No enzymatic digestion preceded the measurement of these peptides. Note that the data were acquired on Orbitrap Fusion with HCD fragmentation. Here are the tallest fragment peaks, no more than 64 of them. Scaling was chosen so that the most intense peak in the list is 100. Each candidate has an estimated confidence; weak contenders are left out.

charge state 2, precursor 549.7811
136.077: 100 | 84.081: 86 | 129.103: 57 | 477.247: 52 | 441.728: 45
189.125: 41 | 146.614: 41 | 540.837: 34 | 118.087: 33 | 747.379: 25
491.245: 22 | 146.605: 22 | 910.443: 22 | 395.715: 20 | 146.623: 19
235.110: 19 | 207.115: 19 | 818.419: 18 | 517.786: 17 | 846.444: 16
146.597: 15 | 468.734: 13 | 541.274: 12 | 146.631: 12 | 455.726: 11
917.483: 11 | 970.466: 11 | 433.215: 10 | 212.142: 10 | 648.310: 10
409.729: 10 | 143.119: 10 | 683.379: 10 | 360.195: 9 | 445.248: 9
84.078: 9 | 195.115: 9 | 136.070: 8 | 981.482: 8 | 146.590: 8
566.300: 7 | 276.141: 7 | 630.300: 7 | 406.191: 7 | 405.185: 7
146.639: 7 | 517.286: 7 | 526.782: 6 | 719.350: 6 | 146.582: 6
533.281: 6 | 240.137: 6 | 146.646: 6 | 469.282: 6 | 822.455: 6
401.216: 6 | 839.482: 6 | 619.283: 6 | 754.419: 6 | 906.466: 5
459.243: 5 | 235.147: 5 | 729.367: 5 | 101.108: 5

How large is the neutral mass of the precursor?
1097.548 Da [(m/z − 1.00728) × 2].

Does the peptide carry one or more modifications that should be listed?
Yes. The peptide carries the following: oxidation on M2.

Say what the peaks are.
imm K-NH3: 84.081
a1: 101.108
y1: 118.087
imm Y: 136.077
y2: 189.125
b2-CH4SO: 212.142
b2: 276.141
b3: 405.185
b7++: 455.726
b4-CH4SO: 469.282
b8++: 491.245
precursor-CH4SO++: 517.786
b4: 533.281
precursor-NH3++: 541.274
b5-H2O: 630.300
b5: 648.310
b6-CH4SO: 683.379
b6-H2O: 729.367
b6: 747.379
b7-CH4SO: 846.444
y8-CH4SO: 906.466
b7: 910.443
b8-CH4SO: 917.483
y8: 970.466
b8: 981.482

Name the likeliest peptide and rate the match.
KM[Oxidation]EKDVYAV
Confidence in the match: 99%

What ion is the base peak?
Assignment for m/z 136.077: imm Y, i.e. the immonium ion of tyrosine.

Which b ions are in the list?
b2, b3, b4, b5, b6, b7 and b8.

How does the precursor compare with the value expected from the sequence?
The calculated m/z comes out at 549.7786, for an error of +4.5 ppm.

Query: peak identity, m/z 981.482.
Peak m/z 981.482 -> b8: the first 8 residues (KMEKDVYA), charge 1+.